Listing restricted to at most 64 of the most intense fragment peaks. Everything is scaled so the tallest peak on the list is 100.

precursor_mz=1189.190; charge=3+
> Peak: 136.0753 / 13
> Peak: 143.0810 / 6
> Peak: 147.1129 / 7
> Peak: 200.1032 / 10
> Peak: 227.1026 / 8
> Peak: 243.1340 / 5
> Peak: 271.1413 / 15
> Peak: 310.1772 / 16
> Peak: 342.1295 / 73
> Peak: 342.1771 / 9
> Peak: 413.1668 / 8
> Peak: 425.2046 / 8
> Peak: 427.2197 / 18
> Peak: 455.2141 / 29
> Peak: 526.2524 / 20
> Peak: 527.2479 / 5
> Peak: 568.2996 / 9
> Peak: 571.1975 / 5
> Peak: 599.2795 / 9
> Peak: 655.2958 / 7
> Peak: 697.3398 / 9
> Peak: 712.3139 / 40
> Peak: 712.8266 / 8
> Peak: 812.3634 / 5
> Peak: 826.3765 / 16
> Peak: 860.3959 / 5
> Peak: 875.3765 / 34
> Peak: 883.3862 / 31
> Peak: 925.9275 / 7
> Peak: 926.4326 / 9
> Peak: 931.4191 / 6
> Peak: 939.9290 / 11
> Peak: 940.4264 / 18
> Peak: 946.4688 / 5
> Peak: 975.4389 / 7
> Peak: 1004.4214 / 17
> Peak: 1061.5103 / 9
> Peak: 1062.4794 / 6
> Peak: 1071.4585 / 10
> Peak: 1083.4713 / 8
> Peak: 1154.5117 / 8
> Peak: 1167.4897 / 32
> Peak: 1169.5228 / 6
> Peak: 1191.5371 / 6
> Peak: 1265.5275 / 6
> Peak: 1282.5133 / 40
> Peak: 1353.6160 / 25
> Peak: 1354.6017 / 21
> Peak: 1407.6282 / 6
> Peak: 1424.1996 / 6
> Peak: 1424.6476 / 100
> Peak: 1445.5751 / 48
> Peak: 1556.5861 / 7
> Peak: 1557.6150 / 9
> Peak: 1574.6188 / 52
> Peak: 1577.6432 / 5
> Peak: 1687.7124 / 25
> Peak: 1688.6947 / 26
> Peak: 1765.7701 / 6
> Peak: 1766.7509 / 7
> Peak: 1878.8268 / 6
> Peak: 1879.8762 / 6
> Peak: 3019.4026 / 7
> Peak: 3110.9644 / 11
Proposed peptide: AAQAQEPHIDEYAPEDIIEYDYEYGETDYK
Confidence in the match: 0.99
Modifications: none; Molecular formula: C159H221N35O59; Monoisotopic mass: 3564.5369 Da; Explained intensity: 78%; Bonds covered: 22 of 29; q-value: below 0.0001
Labelled peaks: 136.0753 Imm-Y; 143.0810 b2; 147.1129 y1; 200.1032 internal AQ; 227.1026 internal EP; 243.1340 internal IE; 271.1413 b3; 310.1772 y2; 342.1295 internal PED; 342.1771 b4; 413.1668 internal APED; 425.2046 y3; 455.2141 internal PEDI; 526.2524 y4; 568.2996 internal PEDII; 599.2795 b6; 655.2958 y5; 697.3398 internal PEDIIE; 712.3139 y6; 712.8266 b13++; 875.3765 y7; 883.3862 b16++; 931.4191 b17-NH3++; 939.9290 b17++; 940.4264 b17++ isotope; 946.4688 b9; 1004.4214 y8; 1061.5103 b10; 1071.4585 y17++; 1167.4897 y9; 1191.5371 b21-NH3++; 1282.5133 y10; 1353.6160 b12; 1407.6282 b13-NH3; 1424.6476 b13; 1445.5751 y11; 1574.6188 y12; 1687.7124 y13; 1765.7701 b16

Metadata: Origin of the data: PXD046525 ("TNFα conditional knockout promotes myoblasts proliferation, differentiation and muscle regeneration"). organism=Mus musculus. Nuclear/cytoplasmic protein kit extraction, sonication, acetone precipitation, trypsin digestion, DTT/IAA; nanoLC (EASY-nLC 1200, 25 cm C18, 90 min gradient) on Orbitrap Exploris 480 with FAIMS (-45/-65 V), DDA top-25 HCD. The sample: material: primary myoblasts; genotype: floxed control (Tnf flox); time: 2 days differentiation; extract: nuclear protein fraction. Digestion enzyme: trypsin. Instrument = Orbitrap Exploris 480; fragmentation = HCD.